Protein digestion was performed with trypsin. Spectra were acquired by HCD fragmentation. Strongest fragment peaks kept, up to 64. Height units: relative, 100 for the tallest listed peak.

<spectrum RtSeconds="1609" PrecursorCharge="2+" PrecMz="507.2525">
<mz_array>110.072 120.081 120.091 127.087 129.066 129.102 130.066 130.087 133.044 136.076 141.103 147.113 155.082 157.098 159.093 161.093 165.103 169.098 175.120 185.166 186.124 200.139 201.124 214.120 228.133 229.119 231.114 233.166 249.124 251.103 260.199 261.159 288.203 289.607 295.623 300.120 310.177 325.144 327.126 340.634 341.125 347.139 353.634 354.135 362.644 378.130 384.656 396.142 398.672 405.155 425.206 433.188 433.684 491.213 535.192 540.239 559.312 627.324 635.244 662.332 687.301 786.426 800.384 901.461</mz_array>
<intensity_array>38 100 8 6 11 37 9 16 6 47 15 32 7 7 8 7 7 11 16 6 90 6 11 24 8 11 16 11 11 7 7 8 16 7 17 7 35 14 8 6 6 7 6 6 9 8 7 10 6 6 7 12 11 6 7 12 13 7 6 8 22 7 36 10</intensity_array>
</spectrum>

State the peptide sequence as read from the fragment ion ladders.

Precursor neutral mass is 1012.490 Da (m/z 507.2525, charge state 2+).

Series: y; read from: C-terminus; start: water plus a proton (19.018):
y1 147.113: +128.095 = K
y2 310.177: +163.064 = Y
y3 425.206: +115.029 = D
y4 540.239: +115.033 = D
y5 687.301: +147.062 = F
y6 800.384: +113.083 = L/I
MH+ - last y ion: 213.11 = a gap that fits G + R, or N + V (order open)

Result: [213.11]LFDDYK, incomplete where a mass is shown. L = Leu or Ile.

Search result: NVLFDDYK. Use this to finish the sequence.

NV accounts for the 213.11 gap (calc. 213.111).
The peptide's calculated mass is 1012.487 Da.

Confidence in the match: 0.99
Ions assigned: 147.113 is y1 | 310.177 is y2 | 425.206 is y3 | 540.239 is y4 | 687.301 is y5 | 800.384 is y6 | 214.120 is b2 | 129.102 is y1-H2O | 130.087 is y1-NH3 | 186.124 is a2 | 233.166 is int(LF-CO) | 261.159 is int(LF) | 378.130 is int(FDD) | 491.213 is int(LFDD) | 120.081 is immonium F | 136.076 is immonium Y